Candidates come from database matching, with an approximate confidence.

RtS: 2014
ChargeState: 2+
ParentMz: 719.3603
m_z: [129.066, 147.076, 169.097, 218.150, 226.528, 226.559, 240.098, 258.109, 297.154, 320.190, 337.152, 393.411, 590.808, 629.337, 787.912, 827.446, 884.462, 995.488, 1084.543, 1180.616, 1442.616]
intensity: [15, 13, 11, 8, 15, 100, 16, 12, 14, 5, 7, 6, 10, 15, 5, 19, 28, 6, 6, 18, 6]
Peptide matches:
- EQPAQGPTPAGWAK | 0.90
Modified residues: none; Monoisotopic mass: 1436.7048 Da; Mass error: +0.8 ppm; Explained intensity: 53%; Backbone bonds with an ion: 5 of 13; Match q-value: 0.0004; Protein match: Uncharacterized protein (FOMPIDRAFT_1169708, S8DP92); Observed mass: 1436.706 Da; Residues whose order the peaks leave open: E1-Q2, P3-Q5, P7-T8, P9-W12, A13-K14
Fragment ions: 218.150 y2+, 629.337 y6+, 827.446 y8+, 884.462 y9+, 1180.616 y12+, 590.808 y12++, 258.109 b2+, 995.488 y10-NH3+, 240.098 b2-H2O+, 337.152 b3-H2O+, 129.066 int. AG, 169.097 int. PA, 297.154 int. QPA

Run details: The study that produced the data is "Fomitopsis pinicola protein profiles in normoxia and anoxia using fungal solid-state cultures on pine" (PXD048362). Sample from Fomitopsis pinicola. The peptides come from proteins digested with trypsin. The mass spectrometer used for acquisition was Orbitrap Exploris 480.